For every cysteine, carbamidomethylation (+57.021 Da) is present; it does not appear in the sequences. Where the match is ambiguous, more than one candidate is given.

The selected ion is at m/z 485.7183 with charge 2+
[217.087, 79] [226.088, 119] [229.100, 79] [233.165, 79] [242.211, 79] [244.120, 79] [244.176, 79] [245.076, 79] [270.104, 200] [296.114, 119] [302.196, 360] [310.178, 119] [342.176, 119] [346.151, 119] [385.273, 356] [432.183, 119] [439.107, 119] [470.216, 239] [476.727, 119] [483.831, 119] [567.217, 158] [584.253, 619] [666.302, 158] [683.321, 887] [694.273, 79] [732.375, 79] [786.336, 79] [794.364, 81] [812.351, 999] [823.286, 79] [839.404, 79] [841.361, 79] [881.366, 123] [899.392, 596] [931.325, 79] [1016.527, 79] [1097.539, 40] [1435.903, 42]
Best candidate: ASEVNCYK
Confidence in the match: 0.99
Chemical formula: C40H63N11O15S
Bonds covered: 6 of 7
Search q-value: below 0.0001
Measured neutral mass: 969.422 Da
Stretches of unproven order: Y7-K8
Annotated peaks:
310.178 → y2 +YK
470.216 → y3 +C
584.253 → y4 +N
683.321 → y5 +V
812.351 → y6 +E
899.392 → y7 +S
567.217 → y4-17
666.302 → y5-17
794.364 → y6-18
270.104 → b3-18

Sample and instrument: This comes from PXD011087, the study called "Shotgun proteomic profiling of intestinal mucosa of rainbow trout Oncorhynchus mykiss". Sample organism: Oncorhynchus mykiss. For digestion, trypsin was used. Measured on TripleTOF 5600.